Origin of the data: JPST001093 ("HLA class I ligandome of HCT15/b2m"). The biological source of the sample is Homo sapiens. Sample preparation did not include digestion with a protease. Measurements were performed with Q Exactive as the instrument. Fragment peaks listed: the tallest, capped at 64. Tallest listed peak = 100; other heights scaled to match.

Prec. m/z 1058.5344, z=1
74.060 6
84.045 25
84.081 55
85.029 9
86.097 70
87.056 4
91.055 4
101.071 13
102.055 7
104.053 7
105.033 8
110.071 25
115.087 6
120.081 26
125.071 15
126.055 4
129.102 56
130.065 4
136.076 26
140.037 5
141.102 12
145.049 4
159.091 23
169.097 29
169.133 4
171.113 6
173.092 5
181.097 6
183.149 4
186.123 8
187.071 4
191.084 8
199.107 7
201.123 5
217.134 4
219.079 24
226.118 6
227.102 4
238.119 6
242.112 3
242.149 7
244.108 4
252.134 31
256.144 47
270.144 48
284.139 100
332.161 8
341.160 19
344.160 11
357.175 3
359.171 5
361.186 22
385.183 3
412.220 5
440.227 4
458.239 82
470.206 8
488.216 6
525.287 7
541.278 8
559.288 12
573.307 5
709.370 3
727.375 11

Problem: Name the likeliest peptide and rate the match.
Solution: SMLPATPWGV
Estimated confidence: 0.98
Could also be: nothing close

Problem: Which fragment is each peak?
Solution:
- y3, 361.186
- y4, 458.239
- y5, 559.288
- y7, 727.375
- b2, 219.079
- b3, 332.161
- y4-H2O, 440.227
- y5-H2O, 541.278
- y7-H2O, 709.370
- a2, 191.084
- int(PAT-H2O), 252.134
- int(PAT), 270.144
- int(PWG), 341.160
- int(TPW), 385.183
- imm. T, 74.060
- imm. L/I, 86.097
- imm. M, 104.053
- imm. W, 159.091

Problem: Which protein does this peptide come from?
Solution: Bifunctional methylenetetrahydrofolate dehydrogenase/cyclohydrolase, mitochondrial (MTHFD2, P13995), residues 171 to 180.

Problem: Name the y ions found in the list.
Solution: y3, y4, y5 and y7.

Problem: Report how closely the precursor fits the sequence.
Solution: The mass error is +0.4 ppm, as the calculated m/z is 1058.5339.